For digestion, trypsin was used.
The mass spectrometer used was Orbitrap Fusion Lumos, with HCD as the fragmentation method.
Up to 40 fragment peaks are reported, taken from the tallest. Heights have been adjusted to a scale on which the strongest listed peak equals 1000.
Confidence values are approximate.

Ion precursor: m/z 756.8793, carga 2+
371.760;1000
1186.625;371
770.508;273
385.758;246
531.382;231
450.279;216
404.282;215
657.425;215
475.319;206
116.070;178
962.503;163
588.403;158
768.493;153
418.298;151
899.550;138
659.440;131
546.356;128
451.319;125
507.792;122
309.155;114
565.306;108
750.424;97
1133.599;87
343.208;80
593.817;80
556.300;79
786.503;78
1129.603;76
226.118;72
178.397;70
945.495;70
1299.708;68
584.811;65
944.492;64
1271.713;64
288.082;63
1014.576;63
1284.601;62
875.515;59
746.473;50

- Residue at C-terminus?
  P (proline).

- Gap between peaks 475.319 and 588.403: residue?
  The separation is 113.084, consistent with leucine or isoleucine (L/I) at residue mass 113.084.

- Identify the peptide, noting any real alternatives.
  (tmtpro)-VALS(ph)LEDDGLP (confidence 99%)

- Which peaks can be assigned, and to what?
  116.070 y1
288.082 internal DDG
404.282 b1
475.319 b2
588.403 b3
657.425 b4-H3PO4
770.508 b5-H3PO4
899.550 b6-H3PO4
1014.576 b7-H3PO4
1129.603 b8-H3PO4
1186.625 b9-H3PO4
1284.601 b9
1299.708 b10-H3PO4